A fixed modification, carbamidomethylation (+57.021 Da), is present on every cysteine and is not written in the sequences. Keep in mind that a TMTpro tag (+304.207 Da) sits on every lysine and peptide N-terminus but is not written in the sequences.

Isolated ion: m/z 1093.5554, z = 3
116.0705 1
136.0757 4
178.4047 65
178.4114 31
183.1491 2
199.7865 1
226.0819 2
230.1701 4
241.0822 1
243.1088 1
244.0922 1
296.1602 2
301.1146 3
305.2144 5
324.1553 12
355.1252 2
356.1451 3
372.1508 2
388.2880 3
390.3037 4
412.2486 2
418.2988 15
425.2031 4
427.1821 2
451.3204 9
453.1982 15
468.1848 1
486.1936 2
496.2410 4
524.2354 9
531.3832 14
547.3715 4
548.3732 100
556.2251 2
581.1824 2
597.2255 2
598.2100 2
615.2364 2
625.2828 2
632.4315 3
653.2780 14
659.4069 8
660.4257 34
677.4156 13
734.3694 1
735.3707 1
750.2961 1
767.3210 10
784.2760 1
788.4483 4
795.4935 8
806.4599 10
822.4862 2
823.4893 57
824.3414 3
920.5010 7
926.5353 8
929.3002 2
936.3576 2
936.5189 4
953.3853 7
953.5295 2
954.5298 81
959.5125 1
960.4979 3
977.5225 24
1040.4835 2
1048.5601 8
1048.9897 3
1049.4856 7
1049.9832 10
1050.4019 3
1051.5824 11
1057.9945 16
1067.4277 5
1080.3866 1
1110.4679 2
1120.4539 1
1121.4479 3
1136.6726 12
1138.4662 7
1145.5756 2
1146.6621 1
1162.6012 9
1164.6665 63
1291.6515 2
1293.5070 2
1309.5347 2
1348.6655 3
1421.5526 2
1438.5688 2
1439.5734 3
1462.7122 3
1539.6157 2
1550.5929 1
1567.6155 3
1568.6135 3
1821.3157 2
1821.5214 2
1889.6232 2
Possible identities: {"LLEYMPLPPEEAENGENAGNEEPK": 0.99}
Chemical formula: C131[13C]14H226N30[15N]4O49S
Monoisotopic mass: 3277.6310 Da
Mass error: +4.1 ppm
Matched intensity: 74%
Protein match: Apoptosis inhibitor 5 (API5, Q9BZZ5)
Protein positions: 314-337
Observed mass: 3277.644 Da
Explained peaks: immonium Y (136.0757), int EN-18 (226.0819), int NAG (243.1088), int EN (244.0922), int ENG (301.1146), cleaved tag (305.2144), int PPE (324.1553), int PEE (356.1451), int AENG (372.1508), a1 (390.3037), b1 (418.2988), int PEEA (427.1821), y1 (451.3204), int PPEE (453.1982), int PPEEA (524.2354), b2 (531.3832), y2 (548.3732), int PEEAE (556.2251), a3 (632.4315), int PPEEAE (653.2780), y3-18 (659.4069), b3 (660.4257), y3 (677.4156), y4-18 (788.4483), a4 (795.4935), y4 (806.4599), b4 (823.4893), y5 (920.5010), a5 (926.5353), b5-18 (936.5189), b5 (954.5298), y6-18 (959.5125), y6-17 (960.4979), y6 (977.5225), y7 (1048.5601), y17-18^2 (1048.9897), y17-17^2 (1049.4856), y17-17^2 M+1 (1049.9832), b6 (1051.5824), y17^2 (1057.9945), a7 (1136.6726), y8-17 (1145.5756), b7-18 (1146.6621), y8 (1162.6012), b7 (1164.6665), y9 (1291.6515), y10 (1348.6655), y11 (1462.7122)

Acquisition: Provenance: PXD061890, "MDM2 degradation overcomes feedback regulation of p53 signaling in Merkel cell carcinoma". Source species: Homo sapiens. The digesting enzyme was trypsin. Precursors were fragmented using HCD; instrument: Orbitrap Fusion Lumos.